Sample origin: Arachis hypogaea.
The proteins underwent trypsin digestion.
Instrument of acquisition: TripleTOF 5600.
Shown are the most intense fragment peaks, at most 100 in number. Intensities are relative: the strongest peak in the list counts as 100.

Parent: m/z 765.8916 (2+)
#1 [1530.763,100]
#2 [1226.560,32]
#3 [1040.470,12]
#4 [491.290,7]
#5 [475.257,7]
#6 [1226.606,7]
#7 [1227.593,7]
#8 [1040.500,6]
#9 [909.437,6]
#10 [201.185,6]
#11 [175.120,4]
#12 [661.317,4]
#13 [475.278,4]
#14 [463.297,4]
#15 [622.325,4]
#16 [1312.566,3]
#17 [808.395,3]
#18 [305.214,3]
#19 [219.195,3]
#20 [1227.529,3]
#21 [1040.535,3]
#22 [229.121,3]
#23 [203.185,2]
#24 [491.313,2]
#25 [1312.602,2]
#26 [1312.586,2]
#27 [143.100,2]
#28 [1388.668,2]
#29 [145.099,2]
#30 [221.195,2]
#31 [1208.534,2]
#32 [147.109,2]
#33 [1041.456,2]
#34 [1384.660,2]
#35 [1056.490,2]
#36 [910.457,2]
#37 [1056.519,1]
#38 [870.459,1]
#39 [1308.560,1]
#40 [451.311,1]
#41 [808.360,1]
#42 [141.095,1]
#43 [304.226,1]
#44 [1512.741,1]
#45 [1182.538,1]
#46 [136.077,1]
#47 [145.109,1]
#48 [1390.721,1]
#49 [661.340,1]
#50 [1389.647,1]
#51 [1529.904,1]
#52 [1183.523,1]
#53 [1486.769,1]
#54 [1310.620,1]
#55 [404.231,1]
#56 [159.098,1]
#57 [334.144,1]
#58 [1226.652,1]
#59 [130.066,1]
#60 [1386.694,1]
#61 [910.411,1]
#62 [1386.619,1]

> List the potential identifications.
[iTRAQ8plex]-WMTFGEAGTAR
Confidence: 99%

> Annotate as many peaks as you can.
175.120 -> y1, 404.231 -> y4, 475.257 -> y5, 661.317 -> y7, 808.395 -> y8, 909.437 -> y9, 1040.470 -> y10, 491.290 -> b1, 622.325 -> b2, 870.459 -> b4, 1056.519 -> b6, 463.297 -> a1, 1530.763 -> parent, 305.214 -> intact tag

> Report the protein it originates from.
Long-chain-fatty-acid--CoA ligase (Ahy_B05g078614, A0A444Z7I1), residues 113 to 123 (shared; other genes: 2).

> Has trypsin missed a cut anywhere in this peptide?
Missed sites: 0.